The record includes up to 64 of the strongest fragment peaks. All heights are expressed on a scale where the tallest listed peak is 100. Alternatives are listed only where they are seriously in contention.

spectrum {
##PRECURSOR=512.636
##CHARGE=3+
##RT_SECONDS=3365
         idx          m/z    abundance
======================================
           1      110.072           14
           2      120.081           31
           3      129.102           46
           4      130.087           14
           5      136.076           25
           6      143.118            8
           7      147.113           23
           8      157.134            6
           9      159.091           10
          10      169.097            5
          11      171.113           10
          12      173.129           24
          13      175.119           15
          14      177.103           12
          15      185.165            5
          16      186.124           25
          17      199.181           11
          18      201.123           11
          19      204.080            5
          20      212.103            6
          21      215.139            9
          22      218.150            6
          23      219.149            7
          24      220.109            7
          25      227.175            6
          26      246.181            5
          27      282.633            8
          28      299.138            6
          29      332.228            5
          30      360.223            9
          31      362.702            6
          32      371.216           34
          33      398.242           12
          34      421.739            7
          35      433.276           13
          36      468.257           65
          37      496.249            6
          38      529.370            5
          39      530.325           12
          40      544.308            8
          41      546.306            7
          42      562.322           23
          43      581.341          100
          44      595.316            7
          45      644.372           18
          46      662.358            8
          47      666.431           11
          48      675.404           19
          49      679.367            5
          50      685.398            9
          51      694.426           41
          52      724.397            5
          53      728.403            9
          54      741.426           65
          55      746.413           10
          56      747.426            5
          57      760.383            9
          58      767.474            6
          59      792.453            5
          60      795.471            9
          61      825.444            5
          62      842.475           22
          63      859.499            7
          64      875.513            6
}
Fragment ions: 147.11: y1 +K, 246.18: y2 +V, 360.22: y3 +N, 530.33: y5 +GL, 644.37: y6 +N, 741.43: y7 +P, 371.22: y7 2+, 842.48: y8 +T, 421.74: y8 2+, 468.26: b4, 581.34: b5 +I, 694.43: b6 +I, 795.47: b7 +T, 398.24: b7 2+, 129.10: y1-H2O, 130.09: y1-NH3, 724.40: y7-NH3, 362.70: y7-NH3 2+, 825.44: y8-NH3, 120.08: b2-NH3 2+, 666.43: a6, 767.47: a7, 143.12: int(GL-CO), 171.11: int(GL), 199.18: int(II-CO), 212.10: int(PN), 215.14: int(IT), 227.18: int(II), 496.25: int(PNGLN), 595.32: int(PNGLNV)
Match: RVPDIITPNGLNVK, secure
Chemical formula: C68H118N20O20
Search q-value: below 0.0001
Precursor neutral mass: 1534.886 Da
Order taken from the database: R1-D4, G10-L11
Further peaks fit a co-eluting peptide: GFNKVLSLIETGKK/3 at m/z 511.97, with 332.23: y3, 433.28: y4, 546.31: b5, 562.32: y5, 675.40: y6, 859.50: b8

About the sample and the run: The specimen is from Nasonia vitripennis. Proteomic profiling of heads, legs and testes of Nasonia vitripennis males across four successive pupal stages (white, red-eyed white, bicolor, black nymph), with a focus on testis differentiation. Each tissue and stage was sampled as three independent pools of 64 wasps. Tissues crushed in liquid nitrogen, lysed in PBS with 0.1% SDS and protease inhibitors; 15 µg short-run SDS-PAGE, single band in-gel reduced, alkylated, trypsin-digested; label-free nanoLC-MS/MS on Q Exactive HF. The protease used was trypsin. The spectra were recorded on Q Exactive HF.